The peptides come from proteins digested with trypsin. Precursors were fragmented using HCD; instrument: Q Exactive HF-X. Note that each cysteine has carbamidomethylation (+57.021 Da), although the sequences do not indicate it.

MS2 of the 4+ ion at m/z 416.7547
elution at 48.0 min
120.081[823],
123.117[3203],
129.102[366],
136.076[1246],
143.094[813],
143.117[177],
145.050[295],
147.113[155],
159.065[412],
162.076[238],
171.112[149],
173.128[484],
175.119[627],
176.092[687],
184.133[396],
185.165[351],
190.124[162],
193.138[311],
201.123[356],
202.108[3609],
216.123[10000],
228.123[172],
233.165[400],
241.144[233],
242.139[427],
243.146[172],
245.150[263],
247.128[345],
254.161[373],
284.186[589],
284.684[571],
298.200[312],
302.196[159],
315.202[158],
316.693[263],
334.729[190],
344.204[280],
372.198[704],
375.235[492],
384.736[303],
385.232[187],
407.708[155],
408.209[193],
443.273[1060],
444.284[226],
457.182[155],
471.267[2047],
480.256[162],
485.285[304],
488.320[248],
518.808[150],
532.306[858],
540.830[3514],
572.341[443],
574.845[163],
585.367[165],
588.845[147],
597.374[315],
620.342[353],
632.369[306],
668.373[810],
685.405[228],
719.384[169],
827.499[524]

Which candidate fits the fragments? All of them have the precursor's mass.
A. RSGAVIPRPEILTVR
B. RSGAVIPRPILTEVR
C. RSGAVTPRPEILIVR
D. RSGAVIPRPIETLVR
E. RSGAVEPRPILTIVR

RSGAVIPRPEILTVR, labeled A.

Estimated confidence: 99%
Peak labels:
y1	175.119
a4	344.204
b4	372.198
y3	375.235
a5	443.273
b5	471.267
int(PRPE)	480.256
y4	488.320
b10++	532.306
y9++	540.830
b11++	588.845
y10++	597.374
y7	827.499